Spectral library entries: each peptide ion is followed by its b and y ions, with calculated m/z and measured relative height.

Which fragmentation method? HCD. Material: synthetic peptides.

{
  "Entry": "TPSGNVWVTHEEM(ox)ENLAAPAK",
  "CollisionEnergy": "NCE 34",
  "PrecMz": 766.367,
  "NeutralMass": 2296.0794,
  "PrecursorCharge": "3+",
  "ms2": [[315.20, 100, "y_3"], [386.24, 55, "y_4"], [1456.67, 33, "y_13"], [457.28, 20, "y_5"], [147.11, 20, "y_1"], [218.15, 8, "y_2"], [286.14, 7, "b_3"], [728.84, 6, "y_13 2+"], [199.11, 4, "b_2"]]
}

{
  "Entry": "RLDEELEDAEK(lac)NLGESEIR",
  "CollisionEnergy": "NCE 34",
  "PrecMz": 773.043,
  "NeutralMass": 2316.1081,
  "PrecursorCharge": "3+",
  "ms2": [[690.34, 100, "y_6"], [917.47, 53, "y_8"], [1200.54, 52, "b_10"], [1000.46, 52, "b_8"], [175.12, 51, "y_1"], [803.43, 31, "y_7"], [756.39, 30, "b_6"], [643.30, 25, "b_5"], [504.28, 24, "y_4"], [885.43, 23, "b_7"], [288.20, 23, "y_2"], [1071.50, 21, "b_9"], [1117.58, 17, "y_9"], [1246.63, 11, "y_10"], [633.32, 10, "y_5"], [385.22, 9, "b_3"], [514.26, 8, "b_4"], [1514.70, 7, "b_12"], [417.25, 6, "y_3"], [814.39, 6, "b_13 2+"], [1400.65, 5, "b_11"], [902.43, 5, "y_15 2+"], [443.22, 3, "b_7 2+"], [378.70, 2, "b_6 2+"]]
}

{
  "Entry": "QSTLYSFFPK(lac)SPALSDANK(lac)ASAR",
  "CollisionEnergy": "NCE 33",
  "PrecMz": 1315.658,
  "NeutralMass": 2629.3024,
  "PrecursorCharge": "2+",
  "ms2": [[1656.86, 100, "y_15"], [1272.65, 61, "y_12"], [789.42, 50, "y_7"], [1359.69, 36, "y_13"], [991.48, 17, "y_9"], [216.10, 15, "b_2"], [1803.92, 15, "y_16"], [175.12, 10, "y_1"], [317.15, 9, "b_3"], [430.23, 7, "b_4"], [1559.80, 7, "y_14"], [1639.84, 7, "b_14"], [718.38, 7, "y_6"], [333.19, 6, "y_3"], [1104.56, 6, "y_10"], [246.16, 5, "y_2"], [904.45, 5, "y_8"], [604.34, 5, "y_5"], [404.23, 4, "y_4"], [1175.60, 4, "y_11"]]
}

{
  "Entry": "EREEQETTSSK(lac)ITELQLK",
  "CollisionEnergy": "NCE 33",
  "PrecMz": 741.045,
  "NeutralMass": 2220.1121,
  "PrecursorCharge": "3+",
  "ms2": [[731.43, 100, "y_6"], [844.51, 65, "y_7"], [1177.50, 33, "b_10"], [801.34, 30, "b_6"], [501.34, 26, "y_4"], [672.29, 20, "b_5"], [630.38, 20, "y_5"], [1377.61, 20, "b_11"], [1131.66, 19, "y_9"], [1044.63, 18, "y_8"], [1090.46, 16, "b_9"], [902.39, 16, "b_7"], [260.20, 15, "y_2"], [388.26, 14, "y_3"], [1003.43, 14, "b_8"], [1218.69, 14, "y_10"], [147.11, 14, "y_1"], [544.24, 11, "b_4"], [1319.74, 5, "y_11"], [451.70, 5, "b_7 2+"], [401.17, 4, "b_6 2+"], [522.82, 4, "y_8 2+"], [415.19, 3, "b_3"], [336.65, 3, "b_5 2+"], [1490.70, 3, "b_12"], [566.33, 2, "y_9 2+"], [286.15, 2, "b_2"], [366.22, 1, "y_6 2+"], [689.31, 1, "b_11 2+"], [796.38, 1, "b_13 2+"]]
}

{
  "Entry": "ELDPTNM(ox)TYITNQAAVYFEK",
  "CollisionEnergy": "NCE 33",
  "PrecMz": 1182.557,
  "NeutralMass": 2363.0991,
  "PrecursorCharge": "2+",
  "ms2": [[586.29, 100, "y_4"], [1170.58, 59, "y_10"], [423.22, 43, "y_3"], [1283.66, 35, "y_11"], [276.16, 27, "y_2"], [1446.73, 26, "y_12"], [685.36, 24, "y_5"], [756.39, 24, "y_6"], [827.43, 22, "y_7"], [147.11, 22, "y_1"], [1547.77, 18, "y_13"], [1069.53, 12, "y_9"], [955.49, 8, "y_8"], [918.39, 6, "b_8"]]
}

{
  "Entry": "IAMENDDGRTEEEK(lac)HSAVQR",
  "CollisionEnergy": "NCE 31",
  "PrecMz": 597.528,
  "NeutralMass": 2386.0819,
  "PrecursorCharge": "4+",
  "ms2": [[734.99, 100, "y_18 3+"], [758.67, 82, "y_19 3+"], [691.31, 69, "y_17 3+"], [175.12, 57, "y_1"], [185.13, 53, "b_2"], [560.32, 46, "y_5"], [648.30, 31, "y_16 3+"], [449.25, 29, "y_7 2+"], [697.37, 29, "y_6"], [1036.47, 28, "y_17 2+"], [971.95, 17, "y_16 2+"], [349.19, 15, "y_6 2+"], [473.28, 13, "y_4"], [303.18, 12, "y_2"], [578.29, 9, "y_9 2+"], [610.29, 9, "y_15 3+"], [533.60, 8, "y_13 3+"], [914.92, 8, "y_15 2+"], [771.39, 8, "y_12 2+"], [681.29, 7, "b_12 2+"], [402.25, 7, "y_3"], [564.25, 7, "b_14 3+"], [857.41, 6, "y_14 2+"], [799.90, 3, "y_13 2+"], [233.13, 3, "y_6 3+"], [897.49, 3, "y_7"]]
}

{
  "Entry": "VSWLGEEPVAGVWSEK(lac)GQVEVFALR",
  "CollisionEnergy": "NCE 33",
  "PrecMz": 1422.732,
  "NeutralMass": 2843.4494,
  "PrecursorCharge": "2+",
  "ms2": [[486.27, 100, "b_4"], [1018.57, 95, "y_9"], [506.31, 85, "y_4"], [175.12, 78, "y_1"], [1620.84, 77, "y_13"], [1434.76, 69, "y_12"], [1218.68, 57, "y_10"], [734.42, 56, "y_6"], [373.19, 55, "b_3"], [359.24, 47, "y_3"], [605.38, 44, "y_5"], [1776.93, 42, "y_15"], [833.49, 36, "y_7"], [288.20, 31, "y_2"], [187.11, 29, "b_2"], [1847.96, 28, "y_16"], [672.34, 20, "b_6"], [801.38, 18, "b_7"]]
}